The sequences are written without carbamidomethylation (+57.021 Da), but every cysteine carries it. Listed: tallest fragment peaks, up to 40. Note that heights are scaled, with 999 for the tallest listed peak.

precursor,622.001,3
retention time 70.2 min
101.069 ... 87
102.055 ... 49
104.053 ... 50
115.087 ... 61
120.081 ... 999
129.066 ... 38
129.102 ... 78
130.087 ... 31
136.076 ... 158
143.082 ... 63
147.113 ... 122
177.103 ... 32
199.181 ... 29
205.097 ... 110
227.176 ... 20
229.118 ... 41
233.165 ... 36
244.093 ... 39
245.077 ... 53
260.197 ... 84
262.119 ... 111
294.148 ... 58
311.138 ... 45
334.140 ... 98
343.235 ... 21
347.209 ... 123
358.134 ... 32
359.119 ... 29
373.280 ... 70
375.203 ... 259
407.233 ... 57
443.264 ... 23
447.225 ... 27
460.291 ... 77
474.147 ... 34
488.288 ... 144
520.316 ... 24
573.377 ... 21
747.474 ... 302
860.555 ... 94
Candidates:
- AAIDENDQFLGGFIIIK [90%]
Modified residues: none
Explained intensity: 68%
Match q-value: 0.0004
Measured neutral mass: 1862.981 Da
Order taken from the database: I3-F9, G11-I14
Peak assignments: Imm-E at 102.055; a2 at 115.087; Imm-F at 120.081; y1-H2O at 129.102; y1-NH3 at 130.087; b2 at 143.082; y1 at 147.113; int. II-CO at 199.181; int. II at 227.176; int. ID at 229.118; int. EN at 244.093; int. DE at 245.077; y2 at 260.197; int. GGF at 262.119; int. NDQ at 358.134; int. DEN at 359.119; y3 at 373.280; int. FLGG at 375.203; int. DEND at 474.147; y7 at 747.474; y8 at 860.555
Further peaks fit a co-eluting peptide: FGEIMQQAEFYILM[+15.9949]K/3 at m/z 621.97, with b2 at 205.097; y2 at 294.148; b3 at 334.140; y3 at 407.233; b4 at 447.225; y4 at 520.316

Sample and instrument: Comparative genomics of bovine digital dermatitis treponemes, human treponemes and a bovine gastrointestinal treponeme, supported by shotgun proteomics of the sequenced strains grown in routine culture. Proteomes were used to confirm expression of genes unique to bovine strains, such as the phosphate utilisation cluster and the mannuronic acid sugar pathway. The sample: organism: Treponema pedis; material: cell pellet. Digested with trypsin. Mass spectrometer: Q Exactive.